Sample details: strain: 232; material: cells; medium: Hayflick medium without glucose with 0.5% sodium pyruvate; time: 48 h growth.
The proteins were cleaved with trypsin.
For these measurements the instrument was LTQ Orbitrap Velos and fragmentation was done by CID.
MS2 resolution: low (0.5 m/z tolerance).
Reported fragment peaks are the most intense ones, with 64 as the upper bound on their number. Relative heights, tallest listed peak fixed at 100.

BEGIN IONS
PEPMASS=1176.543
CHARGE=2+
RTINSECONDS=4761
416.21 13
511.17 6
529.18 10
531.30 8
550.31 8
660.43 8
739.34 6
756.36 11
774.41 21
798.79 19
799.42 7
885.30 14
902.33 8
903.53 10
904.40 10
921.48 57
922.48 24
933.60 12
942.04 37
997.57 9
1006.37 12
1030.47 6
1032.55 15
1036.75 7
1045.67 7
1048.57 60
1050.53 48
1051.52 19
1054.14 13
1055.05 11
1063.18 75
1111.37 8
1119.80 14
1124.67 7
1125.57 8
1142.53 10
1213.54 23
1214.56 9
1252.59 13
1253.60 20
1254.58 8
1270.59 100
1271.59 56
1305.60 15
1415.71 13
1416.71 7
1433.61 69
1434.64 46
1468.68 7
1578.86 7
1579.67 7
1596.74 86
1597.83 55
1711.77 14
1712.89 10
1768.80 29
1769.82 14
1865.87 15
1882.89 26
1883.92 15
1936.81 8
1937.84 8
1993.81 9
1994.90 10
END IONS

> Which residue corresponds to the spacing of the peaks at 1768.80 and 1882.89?
The match is asparagine (N): gap 114.09, residue mass 114.04.

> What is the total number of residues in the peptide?
Peptide length = 19 residues.

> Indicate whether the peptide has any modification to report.
No, nothing to report.

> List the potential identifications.
NILENGDYYGYEFNEDRLK - 99%

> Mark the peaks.
y3 +RLK = 416.21 | y4 +D = 531.30 | y5 +E = 660.43 | y6 +N = 774.41 | y7 +F = 921.48 | y8 +E = 1050.53 | y9 +Y = 1213.54 | y10 +G = 1270.59 | y11 +Y = 1433.61 | y12 +Y = 1596.74 | y12++ = 798.79 | y13 +D = 1711.77 | y14 +G = 1768.80 | y15 +N = 1882.89 | y15++ = 942.04 | y16++ +E = 1006.37 | y17++ +L = 1063.18 | y18++ +I = 1119.80 | b7 = 756.36 | b16 = 1936.81 | y7-H2O = 903.53 | y7-NH3 = 904.40 | y8-H2O = 1032.55 | y10-H2O = 1252.59 | y10-NH3 = 1253.60 | y11-H2O = 1415.71 | y15-NH3 = 1865.87 | y16-H2O = 1993.81 | y16-H2O++ = 997.57 | y17-H2O++ = 1054.14 | b7-NH3 = 739.34 | b8-NH3 = 902.33 | y7 13C = 922.48 | y8 13C = 1051.52 | y9 13C = 1214.56 | y10-NH3 13C = 1254.58 | y10 13C = 1271.59 | y11 13C = 1434.64 | y12 13C = 1597.83 | y13 13C = 1712.89 | y14 13C = 1769.82 | y15 13C = 1883.92 | b16 13C = 1937.84 | y16-H2O 13C = 1994.90

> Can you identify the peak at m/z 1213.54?
For m/z 1213.54, the assignment is y9: the last 9 residues (YEFNEDRLK), charge 1+.